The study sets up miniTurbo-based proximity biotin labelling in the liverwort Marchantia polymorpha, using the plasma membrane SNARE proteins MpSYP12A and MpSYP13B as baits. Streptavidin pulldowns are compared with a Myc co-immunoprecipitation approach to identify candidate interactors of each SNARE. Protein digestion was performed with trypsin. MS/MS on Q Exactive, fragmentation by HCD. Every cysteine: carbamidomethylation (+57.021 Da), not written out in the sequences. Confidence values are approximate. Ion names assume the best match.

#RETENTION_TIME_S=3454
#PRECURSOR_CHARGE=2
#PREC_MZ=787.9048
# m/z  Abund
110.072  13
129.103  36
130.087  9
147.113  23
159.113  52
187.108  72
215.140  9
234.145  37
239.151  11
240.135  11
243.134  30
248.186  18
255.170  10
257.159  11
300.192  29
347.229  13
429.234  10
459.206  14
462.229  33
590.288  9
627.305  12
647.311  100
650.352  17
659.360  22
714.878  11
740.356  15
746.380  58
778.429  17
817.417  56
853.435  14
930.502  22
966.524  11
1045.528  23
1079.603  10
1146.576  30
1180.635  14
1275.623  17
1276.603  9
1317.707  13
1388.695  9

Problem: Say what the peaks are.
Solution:
ion	m/z
y1	147.113
y2	234.145
y5	462.229
y6	590.288
y7	647.311
y8	746.380
y9	817.417
y10	930.502
y11	1045.528
y12	1146.576
y13	1275.623
y14	1388.695
b2	187.108
b3	300.192
b4	429.234
y1-H2O	129.103
y1-NH3	130.087
b6-H2O	627.305
a2	159.113
int LE-CO	215.140
int LE	243.134
int LETD	459.206

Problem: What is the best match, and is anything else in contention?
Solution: SVLETDLAVGQGGNSK
Confidence in the match: 99%
Probably mixed in: KQHTLIIYDDLSK, charge 2, m/z 787.43; its peaks: b2 257.159, y3 347.229, y7 853.435, y9 1079.603, y11 1317.707